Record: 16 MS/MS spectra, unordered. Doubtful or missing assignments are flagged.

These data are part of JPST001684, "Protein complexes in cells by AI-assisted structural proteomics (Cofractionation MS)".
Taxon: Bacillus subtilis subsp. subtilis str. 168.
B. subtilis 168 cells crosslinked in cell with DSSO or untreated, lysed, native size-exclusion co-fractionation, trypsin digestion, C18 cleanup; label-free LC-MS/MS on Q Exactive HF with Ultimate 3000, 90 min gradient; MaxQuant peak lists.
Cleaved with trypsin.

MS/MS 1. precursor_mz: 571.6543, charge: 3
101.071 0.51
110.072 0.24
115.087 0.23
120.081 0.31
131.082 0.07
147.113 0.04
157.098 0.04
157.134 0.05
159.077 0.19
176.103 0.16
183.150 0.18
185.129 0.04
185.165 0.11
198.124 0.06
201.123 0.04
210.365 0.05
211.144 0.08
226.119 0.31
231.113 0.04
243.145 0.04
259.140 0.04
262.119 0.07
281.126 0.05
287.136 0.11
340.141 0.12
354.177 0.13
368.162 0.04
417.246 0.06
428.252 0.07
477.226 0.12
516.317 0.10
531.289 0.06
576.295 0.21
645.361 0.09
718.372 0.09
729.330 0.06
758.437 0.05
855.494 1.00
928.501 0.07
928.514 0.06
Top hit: VLAERTGQ[+0.9840]PLEVIER as its M+2 isotope (prob. 0.70); or VLAERTGQPLEVIER as its M+3 isotope (prob. 0.10)
A deamidated peptide is hard to tell from a heavier isotope of the unmodified one.
Marked peaks (first sequence):
m/z 185.165: a(2)
m/z 287.136: y(2)-NH3
m/z 417.246: y(3)
m/z 428.252: y(7)++
m/z 516.317: y(4)
m/z 645.361: y(5)
m/z 758.437: y(6)
m/z 855.494: y(7)

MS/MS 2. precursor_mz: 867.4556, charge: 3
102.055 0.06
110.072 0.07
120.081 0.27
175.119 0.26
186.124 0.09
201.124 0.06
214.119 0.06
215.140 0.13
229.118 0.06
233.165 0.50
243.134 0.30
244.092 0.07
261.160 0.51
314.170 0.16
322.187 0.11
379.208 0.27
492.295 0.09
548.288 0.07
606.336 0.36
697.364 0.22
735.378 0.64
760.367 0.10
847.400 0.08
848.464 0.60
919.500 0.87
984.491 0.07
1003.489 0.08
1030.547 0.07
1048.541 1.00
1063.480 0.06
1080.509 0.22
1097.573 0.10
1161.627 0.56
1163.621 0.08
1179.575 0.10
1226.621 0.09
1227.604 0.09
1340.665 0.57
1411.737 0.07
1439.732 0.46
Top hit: IFVEAHPW[+3.9949]IENVLEAIENLGFR (prob. 0.85)
Formula: C121H182N30O34
Cleavages seen: 16 of 21
Marked peaks:
m/z 102.055: imm. E
m/z 110.072: imm. H
m/z 120.081: imm. F
m/z 175.119: y(1)
m/z 186.124: int NV-CO
m/z 201.124: int VE-CO
m/z 214.119: int NV
m/z 215.140: int IE-CO
m/z 229.118: int VE
m/z 233.165: a(2)
m/z 243.134: int IE
m/z 244.092: int EN
m/z 261.160: b(2)
m/z 314.170: int LEA
m/z 322.187: y(2)
m/z 379.208: y(3)
m/z 492.295: y(4)
m/z 606.336: y(5)
m/z 697.364: b(6)
m/z 735.378: y(6)
m/z 848.464: y(7)
m/z 919.500: y(8)
m/z 984.491: b(8)
m/z 1048.541: y(9)
m/z 1097.573: b(9)
m/z 1161.627: y(10)
m/z 1226.621: b(10)
m/z 1340.665: b(11)
m/z 1411.737: a(12)
m/z 1439.732: b(12)

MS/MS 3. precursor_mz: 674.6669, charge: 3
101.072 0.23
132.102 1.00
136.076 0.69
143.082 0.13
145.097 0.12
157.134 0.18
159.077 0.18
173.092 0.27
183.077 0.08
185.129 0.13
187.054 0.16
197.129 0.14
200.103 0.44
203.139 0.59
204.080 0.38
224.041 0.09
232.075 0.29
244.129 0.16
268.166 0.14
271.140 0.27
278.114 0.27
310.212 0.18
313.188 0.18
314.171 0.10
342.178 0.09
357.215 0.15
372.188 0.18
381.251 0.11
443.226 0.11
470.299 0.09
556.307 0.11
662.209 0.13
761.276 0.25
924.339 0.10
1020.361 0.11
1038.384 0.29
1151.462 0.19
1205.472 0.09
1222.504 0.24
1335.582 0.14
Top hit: GC[+71.0371]N[+0.9840]AEDVYNLALITAAQAL (prob. 0.85)
Marked peaks:
m/z 101.072: imm. Q
m/z 132.102: y(1)
m/z 136.076: imm. Y
m/z 143.082: int AA
m/z 145.097: int TA-CO
m/z 173.092: int TA
m/z 185.129: y(2)-H2O
m/z 200.103: int AQ
m/z 203.139: y(2)
m/z 204.080: a(2)
m/z 232.075: b(2)
m/z 244.129: int TAA
m/z 271.140: int AAQ
m/z 278.114: int YN
m/z 313.188: y(3)-H2O
m/z 314.171: y(3)-NH3
m/z 342.178: int AAQA
m/z 357.215: int ITAA
m/z 372.188: int TAAQ
m/z 556.307: y(6)-H2O
m/z 662.209: b(6)
m/z 761.276: b(7)
m/z 924.339: b(8)
m/z 1038.384: b(9)
m/z 1151.462: b(10)
m/z 1205.472: b(11)-NH3
m/z 1222.504: b(11)
m/z 1335.582: b(12)

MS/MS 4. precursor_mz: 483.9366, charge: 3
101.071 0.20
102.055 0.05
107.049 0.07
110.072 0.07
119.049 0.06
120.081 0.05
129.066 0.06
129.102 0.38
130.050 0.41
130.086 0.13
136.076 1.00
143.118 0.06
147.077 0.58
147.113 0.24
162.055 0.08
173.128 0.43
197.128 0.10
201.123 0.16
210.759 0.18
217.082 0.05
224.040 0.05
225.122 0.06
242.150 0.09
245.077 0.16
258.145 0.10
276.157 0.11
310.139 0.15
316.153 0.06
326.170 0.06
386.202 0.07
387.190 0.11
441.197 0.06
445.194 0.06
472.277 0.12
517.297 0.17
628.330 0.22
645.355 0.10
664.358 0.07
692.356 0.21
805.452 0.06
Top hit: KLSE[+14.0157]YGLQLQEK (prob. 0.80)
Marked peaks:
m/z 101.071: imm. Q
m/z 102.055: imm. E
m/z 129.102: y(1)-H2O
m/z 130.086: y(1)-NH3
m/z 136.076: imm. Y
m/z 147.113: y(1)
m/z 173.128: int LS-CO
m/z 201.123: int LS
m/z 242.150: int LQ
m/z 258.145: y(2)-H2O
m/z 276.157: y(2)
m/z 386.202: y(3)-H2O
m/z 387.190: y(3)-NH3
m/z 472.277: b(4)
m/z 517.297: y(4)
m/z 628.330: y(5)-NH3
m/z 645.355: y(5)
m/z 692.356: b(6)
m/z 805.452: b(7)

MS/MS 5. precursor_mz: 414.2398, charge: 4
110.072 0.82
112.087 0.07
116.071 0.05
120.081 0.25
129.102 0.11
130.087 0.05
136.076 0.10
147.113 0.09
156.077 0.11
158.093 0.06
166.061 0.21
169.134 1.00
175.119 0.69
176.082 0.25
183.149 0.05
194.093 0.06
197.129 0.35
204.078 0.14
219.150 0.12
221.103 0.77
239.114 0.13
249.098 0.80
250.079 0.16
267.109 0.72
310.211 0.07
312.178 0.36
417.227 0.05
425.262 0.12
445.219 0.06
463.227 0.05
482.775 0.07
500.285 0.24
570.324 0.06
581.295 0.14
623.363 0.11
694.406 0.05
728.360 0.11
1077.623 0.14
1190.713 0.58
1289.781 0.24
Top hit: EHPVLLNRAPTLHR as its M+1 isotope (prob. 0.99)
Formula: C73H121N25O19
Cleavages seen: 10 of 13
Marked peaks:
m/z 110.072: imm. H
m/z 112.087: imm. R-NH3
m/z 158.093: y(1)-NH3
m/z 169.134: int PV-CO
m/z 175.119: y(1)
m/z 197.129: int PV
m/z 239.114: a(2)
m/z 249.098: b(2)-H2O
m/z 267.109: b(2)
m/z 310.211: int PVL
m/z 312.178: y(2)
m/z 425.262: y(3)
m/z 445.219: b(4)-H2O
m/z 463.227: b(4)
m/z 482.775: y(8)++
m/z 623.363: y(5)
m/z 694.406: y(6)
m/z 1077.623: y(9)
m/z 1190.713: y(10)
m/z 1289.781: y(11)

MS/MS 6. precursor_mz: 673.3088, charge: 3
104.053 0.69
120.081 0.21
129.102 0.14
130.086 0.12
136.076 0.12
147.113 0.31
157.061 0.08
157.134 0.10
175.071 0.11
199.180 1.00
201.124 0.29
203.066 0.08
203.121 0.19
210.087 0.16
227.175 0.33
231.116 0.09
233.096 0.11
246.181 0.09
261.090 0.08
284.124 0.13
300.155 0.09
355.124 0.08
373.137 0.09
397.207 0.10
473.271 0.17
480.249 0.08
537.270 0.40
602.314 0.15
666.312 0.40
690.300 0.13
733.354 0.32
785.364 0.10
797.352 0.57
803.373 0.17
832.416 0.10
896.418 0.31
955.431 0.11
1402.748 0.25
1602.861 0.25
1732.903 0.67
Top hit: N[+0.9840]SSTIDALSTMVMEGSM[+15.9949]VK (prob. 0.98)
Formula: C81H140N20O33S3
Cleavages seen: 10 of 18
Marked peaks:
m/z 104.053: imm. M
m/z 129.102: y(1)-H2O
m/z 130.086: y(1)-NH3
m/z 147.113: y(1)
m/z 175.071: a(2)
m/z 201.124: int LS
m/z 203.066: b(2)
m/z 203.121: int MV-CO
m/z 231.116: int MV
m/z 233.096: int TM
m/z 246.181: y(2)
m/z 261.090: int ME
m/z 300.155: int IDA
m/z 373.137: b(4)-H2O
m/z 473.271: y(5)-CH4SO
m/z 480.249: y(4)
m/z 537.270: y(5)
m/z 602.314: y(6)-CH4SO
m/z 666.312: y(6)
m/z 690.300: b(7)
m/z 733.354: y(7)-CH4SO
m/z 785.364: b(8)-H2O
m/z 797.352: y(7)
m/z 803.373: b(8)
m/z 896.418: y(8)

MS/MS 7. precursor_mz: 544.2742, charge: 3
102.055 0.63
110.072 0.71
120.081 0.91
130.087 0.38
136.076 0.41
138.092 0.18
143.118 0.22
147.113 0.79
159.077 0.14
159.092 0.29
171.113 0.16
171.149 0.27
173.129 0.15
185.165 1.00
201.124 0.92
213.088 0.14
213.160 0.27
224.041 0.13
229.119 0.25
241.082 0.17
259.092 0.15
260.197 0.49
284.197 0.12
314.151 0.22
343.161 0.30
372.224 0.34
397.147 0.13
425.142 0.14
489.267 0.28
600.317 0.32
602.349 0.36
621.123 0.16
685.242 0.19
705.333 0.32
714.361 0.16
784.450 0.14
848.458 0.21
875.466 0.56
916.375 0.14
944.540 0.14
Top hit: VGDDHYGTAILNN[+0.9840]LK (prob. 0.75); or VGDDHYGTAILN[+0.9840]NLK (prob. 0.15)
The fragments leave the site open.
Marked peaks (first sequence):
m/z 110.072: imm. H
m/z 130.087: y(1)-NH3
m/z 136.076: imm. Y
m/z 147.113: y(1)
m/z 260.197: y(2)
m/z 343.161: int LNN[+0.9840]
m/z 425.142: int GDDH
m/z 489.267: y(4)
m/z 602.349: y(5)
m/z 916.375: b(9)
m/z 944.540: y(9)

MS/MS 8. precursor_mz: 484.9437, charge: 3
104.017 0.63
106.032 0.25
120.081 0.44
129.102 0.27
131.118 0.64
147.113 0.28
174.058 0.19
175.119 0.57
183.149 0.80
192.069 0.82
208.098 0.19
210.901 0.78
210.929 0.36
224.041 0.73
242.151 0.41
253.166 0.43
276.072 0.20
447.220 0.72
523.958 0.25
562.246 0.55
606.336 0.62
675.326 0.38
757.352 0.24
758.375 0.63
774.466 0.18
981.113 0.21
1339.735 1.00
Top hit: IQLRPVAIDE[+14.0157]ER (prob. 0.45); or IQLRPVAIDEE[+14.0157]R (prob. 0.45)
The fragments leave the site open.
Marked peaks (first sequence):
m/z 175.119: y(1)
m/z 242.151: b(2)
m/z 447.220: y(3)
m/z 562.246: y(4)
m/z 606.336: y(10)++
m/z 675.326: y(5)
m/z 1339.735: y(11)

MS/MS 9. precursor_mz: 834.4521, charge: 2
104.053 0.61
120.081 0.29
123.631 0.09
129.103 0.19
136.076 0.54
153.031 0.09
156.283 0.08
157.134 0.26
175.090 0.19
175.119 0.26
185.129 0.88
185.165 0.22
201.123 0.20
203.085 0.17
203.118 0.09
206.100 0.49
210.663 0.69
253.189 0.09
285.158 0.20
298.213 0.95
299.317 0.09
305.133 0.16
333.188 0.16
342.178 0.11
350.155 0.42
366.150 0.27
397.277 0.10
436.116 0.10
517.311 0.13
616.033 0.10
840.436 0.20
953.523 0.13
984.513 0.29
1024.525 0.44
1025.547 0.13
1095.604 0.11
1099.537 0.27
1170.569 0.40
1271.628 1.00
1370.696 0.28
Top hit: ALIVTADAN[-17.0265]EAVALSAR (prob. 0.70)
Marked peaks:
m/z 157.134: a(2)
m/z 175.119: y(1)
m/z 185.129: b(2)
m/z 201.123: int VT
m/z 298.213: b(3)
m/z 333.188: y(3)
m/z 397.277: b(4)
m/z 517.311: y(5)
m/z 984.513: y(10)
m/z 1099.537: y(11)
m/z 1170.569: y(12)
m/z 1271.628: y(13)
m/z 1370.696: y(14)

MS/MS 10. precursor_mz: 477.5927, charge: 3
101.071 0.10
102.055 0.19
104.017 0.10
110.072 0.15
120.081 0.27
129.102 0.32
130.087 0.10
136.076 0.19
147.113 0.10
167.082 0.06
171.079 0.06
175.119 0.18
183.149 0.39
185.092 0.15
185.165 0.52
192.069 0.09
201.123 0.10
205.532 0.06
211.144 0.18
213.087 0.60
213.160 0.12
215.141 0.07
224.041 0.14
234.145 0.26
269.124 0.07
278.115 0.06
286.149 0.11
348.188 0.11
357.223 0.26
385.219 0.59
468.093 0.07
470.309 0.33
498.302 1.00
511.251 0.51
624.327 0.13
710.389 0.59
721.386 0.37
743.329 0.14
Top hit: R[+14.0157]DVLPDPIYNSK (prob. 0.50); or RD[+14.0157]VLPDPIYNSK (prob. 0.40)
The fragments leave the site open.
Marked peaks (first sequence):
m/z 129.102: y(1)-H2O
m/z 130.087: y(1)-NH3
m/z 136.076: imm. Y
m/z 147.113: y(1)
m/z 183.149: int LP-CO
m/z 185.092: int PD-CO
m/z 185.165: int VL-CO
m/z 211.144: int LP
m/z 213.087: int PD
m/z 213.160: int VL
m/z 234.145: y(2)
m/z 269.124: b(2)-NH3
m/z 278.115: int YN
m/z 286.149: b(2)
m/z 348.188: y(3)
m/z 357.223: a(3)
m/z 385.219: b(3)
m/z 470.309: a(4)
m/z 498.302: b(4)
m/z 511.251: y(4)
m/z 710.389: b(6)
m/z 721.386: y(6)

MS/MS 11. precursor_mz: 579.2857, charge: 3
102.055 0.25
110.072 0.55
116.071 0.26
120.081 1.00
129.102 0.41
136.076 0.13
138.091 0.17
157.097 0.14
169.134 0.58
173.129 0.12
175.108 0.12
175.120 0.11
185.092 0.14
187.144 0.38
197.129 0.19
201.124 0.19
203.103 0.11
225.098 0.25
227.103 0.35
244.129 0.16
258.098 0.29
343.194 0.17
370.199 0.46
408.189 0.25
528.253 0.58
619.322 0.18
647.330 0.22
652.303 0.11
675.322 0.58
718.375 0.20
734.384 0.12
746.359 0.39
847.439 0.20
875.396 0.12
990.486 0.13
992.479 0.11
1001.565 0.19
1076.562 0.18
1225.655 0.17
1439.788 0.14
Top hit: RQENFAEE[+14.0157]VMNQVK (prob. 0.25); or RQENFAE[+14.0157]EVMNQVK (prob. 0.15)
The fragments leave the site open.
Marked peaks (first sequence):
m/z 102.055: imm. E
m/z 120.081: imm. F
m/z 129.102: y(1)-H2O
m/z 528.253: b(4)
m/z 619.322: y(5)
m/z 647.330: a(5)
m/z 675.322: b(5)
m/z 746.359: b(6)
m/z 875.396: b(7)
m/z 990.486: y(8)

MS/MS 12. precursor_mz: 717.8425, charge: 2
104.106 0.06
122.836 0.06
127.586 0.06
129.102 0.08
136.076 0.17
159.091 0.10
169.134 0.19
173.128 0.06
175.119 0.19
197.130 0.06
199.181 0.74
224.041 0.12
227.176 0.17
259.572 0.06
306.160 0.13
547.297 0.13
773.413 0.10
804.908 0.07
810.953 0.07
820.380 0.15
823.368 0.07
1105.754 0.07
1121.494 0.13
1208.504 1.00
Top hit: ILSGDEEE[+14.0157]IEMR (prob. 0.10); or ILSGDEEEIE[+14.0157]MR (prob. 0.10); or ILSGDEE[+14.0157]EIEMR (prob. 0.10)
The fragments leave the site open.
Marked peaks (first sequence):
m/z 175.119: y(1)
m/z 199.181: a(2)
m/z 227.176: b(2)
m/z 306.160: y(2)
m/z 820.380: y(6)
m/z 1121.494: y(9)
m/z 1208.504: y(10)

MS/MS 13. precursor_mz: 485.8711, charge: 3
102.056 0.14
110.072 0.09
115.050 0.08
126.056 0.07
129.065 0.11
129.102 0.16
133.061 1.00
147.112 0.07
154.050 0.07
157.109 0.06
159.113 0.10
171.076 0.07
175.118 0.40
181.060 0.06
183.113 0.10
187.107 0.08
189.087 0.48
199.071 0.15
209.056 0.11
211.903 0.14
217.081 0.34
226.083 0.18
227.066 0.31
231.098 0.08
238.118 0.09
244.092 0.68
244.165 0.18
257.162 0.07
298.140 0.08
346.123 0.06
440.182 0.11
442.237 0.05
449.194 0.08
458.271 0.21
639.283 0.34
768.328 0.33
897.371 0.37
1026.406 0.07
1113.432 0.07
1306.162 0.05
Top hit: DQVSEEETN[-17.0265]HER (prob. 0.70)
Marked peaks:
m/z 102.056: imm. E
m/z 110.072: imm. H
m/z 157.109: y(1)-H2O
m/z 159.113: int VS-CO
m/z 171.076: int TN[-17.0265]-CO
m/z 175.118: y(1)
m/z 181.060: int TN[-17.0265]-H2O
m/z 187.107: int VS
m/z 189.087: int SE-CO
m/z 199.071: int TN[-17.0265]
m/z 217.081: int SE
m/z 226.083: b(2)-H2O
m/z 227.066: b(2)-NH3
m/z 231.098: int ET
m/z 244.092: b(2)
m/z 346.123: int SEE
m/z 440.182: y(7)-H2O++
m/z 449.194: y(7)++
m/z 639.283: y(5)
m/z 768.328: y(6)
m/z 897.371: y(7)
m/z 1026.406: y(8)
m/z 1113.432: y(9)

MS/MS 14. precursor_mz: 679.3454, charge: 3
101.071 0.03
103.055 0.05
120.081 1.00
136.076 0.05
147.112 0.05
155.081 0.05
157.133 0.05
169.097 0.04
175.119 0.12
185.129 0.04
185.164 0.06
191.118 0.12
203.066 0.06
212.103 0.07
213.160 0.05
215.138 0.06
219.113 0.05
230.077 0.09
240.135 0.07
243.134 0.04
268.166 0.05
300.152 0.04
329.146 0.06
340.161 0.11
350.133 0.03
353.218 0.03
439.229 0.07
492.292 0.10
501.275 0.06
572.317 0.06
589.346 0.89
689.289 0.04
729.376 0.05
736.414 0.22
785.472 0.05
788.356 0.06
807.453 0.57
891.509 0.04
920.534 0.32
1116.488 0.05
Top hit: SDFPNQVN[+0.9840]NVLAFPGIFR (prob. 0.50); or SDFPNQVNN[+0.9840]VLAFPGIFR (prob. 0.45)
The fragments leave the site open.
Marked peaks (first sequence):
m/z 101.071: imm. Q
m/z 120.081: imm. F
m/z 155.081: int PG
m/z 157.133: int LA-CO
m/z 175.119: y(1)
m/z 185.129: int LA
m/z 185.164: int VL-CO
m/z 191.118: int AF-CO
m/z 203.066: b(2)
m/z 212.103: int PN
m/z 213.160: int VL
m/z 219.113: int AF
m/z 230.077: int N[+0.9840]N
m/z 268.166: int PGI
m/z 329.146: int VN[+0.9840]N
m/z 340.161: int PNQ
m/z 350.133: b(3)
m/z 439.229: int PNQV
m/z 492.292: y(4)
m/z 572.317: y(5)-NH3
m/z 589.346: y(5)
m/z 689.289: b(6)
m/z 736.414: y(6)
m/z 788.356: b(7)
m/z 807.453: y(7)
m/z 920.534: y(8)
m/z 1116.488: b(10)

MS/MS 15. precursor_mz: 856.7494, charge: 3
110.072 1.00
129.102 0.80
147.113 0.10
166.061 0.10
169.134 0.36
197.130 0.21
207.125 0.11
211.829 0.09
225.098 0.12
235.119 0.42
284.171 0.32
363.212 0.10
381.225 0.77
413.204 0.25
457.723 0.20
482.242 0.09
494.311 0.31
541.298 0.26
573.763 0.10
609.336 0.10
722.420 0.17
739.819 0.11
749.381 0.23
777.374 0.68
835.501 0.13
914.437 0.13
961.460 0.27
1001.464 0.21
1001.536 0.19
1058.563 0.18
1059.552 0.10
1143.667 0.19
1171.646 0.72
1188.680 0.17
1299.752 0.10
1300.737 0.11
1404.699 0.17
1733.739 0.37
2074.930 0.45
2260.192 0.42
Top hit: RGMMTTVHSYTN[-17.0265]DQQILDLPHK (prob. 0.55); or RGMMTTVHSYTNDQ[-17.0265]QILDLPHK (prob. 0.10); or RGMMTTVHSYTNDQQ[-17.0265]ILDLPHK (prob. 0.10)
The fragments leave the site open.
Marked peaks (first sequence):
m/z 110.072: imm. H
m/z 129.102: y(1)-H2O
m/z 147.113: y(1)
m/z 207.125: int PH-CO
m/z 225.098: int HS
m/z 235.119: int PH
m/z 284.171: y(2)
m/z 363.212: y(3)-H2O
m/z 381.225: y(3)
m/z 457.723: b(8)++
m/z 494.311: y(4)
m/z 573.763: b(10)-H2O++
m/z 609.336: y(5)
m/z 722.420: y(6)
m/z 749.381: a(7)
m/z 777.374: b(7)
m/z 835.501: y(7)
m/z 914.437: b(8)
m/z 1001.464: b(9)
m/z 1404.699: y(12)
m/z 1733.739: b(15)
m/z 2074.930: b(18)

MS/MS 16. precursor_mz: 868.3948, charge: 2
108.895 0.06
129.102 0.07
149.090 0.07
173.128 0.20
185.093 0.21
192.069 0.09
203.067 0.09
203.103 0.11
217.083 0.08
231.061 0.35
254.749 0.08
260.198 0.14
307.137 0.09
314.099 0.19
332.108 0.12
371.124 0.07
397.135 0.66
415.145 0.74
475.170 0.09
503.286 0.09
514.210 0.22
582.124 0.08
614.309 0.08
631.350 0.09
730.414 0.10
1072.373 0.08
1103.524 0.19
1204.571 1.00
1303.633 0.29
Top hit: no peptide assigned